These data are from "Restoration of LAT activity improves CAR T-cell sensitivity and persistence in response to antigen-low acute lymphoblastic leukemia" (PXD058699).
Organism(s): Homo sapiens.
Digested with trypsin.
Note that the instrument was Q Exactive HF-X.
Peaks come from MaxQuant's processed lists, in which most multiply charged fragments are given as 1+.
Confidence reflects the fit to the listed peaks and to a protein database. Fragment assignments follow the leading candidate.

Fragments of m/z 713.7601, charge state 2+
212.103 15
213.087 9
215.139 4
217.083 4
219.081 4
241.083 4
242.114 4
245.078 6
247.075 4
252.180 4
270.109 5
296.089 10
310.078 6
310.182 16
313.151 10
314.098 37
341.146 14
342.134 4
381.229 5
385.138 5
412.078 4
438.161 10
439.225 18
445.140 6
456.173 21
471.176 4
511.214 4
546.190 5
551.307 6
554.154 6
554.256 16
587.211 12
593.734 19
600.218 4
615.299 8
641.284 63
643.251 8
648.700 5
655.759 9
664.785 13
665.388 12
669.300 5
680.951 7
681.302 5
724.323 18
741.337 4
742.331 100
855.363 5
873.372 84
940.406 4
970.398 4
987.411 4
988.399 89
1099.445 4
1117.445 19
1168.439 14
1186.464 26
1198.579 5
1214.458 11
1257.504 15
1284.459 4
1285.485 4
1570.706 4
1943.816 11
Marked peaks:
- y2 +ER(+6), 310.182
- y3 +E, 439.225
- y4 +D, 554.256
- y5 +S, 641.284
- y6 +T, 742.331
- y7 +M, 873.372
- y8 +D, 988.399
- y9 +E, 1117.445
- b3 +AAS(ph), 310.078
- b5 +ED, 554.154
- y6-18, 724.323
- y7-18, 855.363
- y8-18, 970.398
- y10-98, 1186.464
- y10-98^2, 593.734
- y11-98, 1257.504
- b3-98, 212.103
- b4-98, 341.146
- b5-98, 456.173
- b6-98, 587.211
- ED-28 internal, 217.083
- DM-28 internal, 219.081
- ED internal, 245.078
- DM internal, 247.075
- S(ph)ED internal, 412.078
Matches:
  AAS(ph)EDMTSDEER(+6): high, 99%
Precursor error: -0.4 ppm
Bond coverage: 8 of 11
From protein: Protein capicua homolog (CIC, Q96RK0)
Stretches of unproven order: A1-S3, E11-R12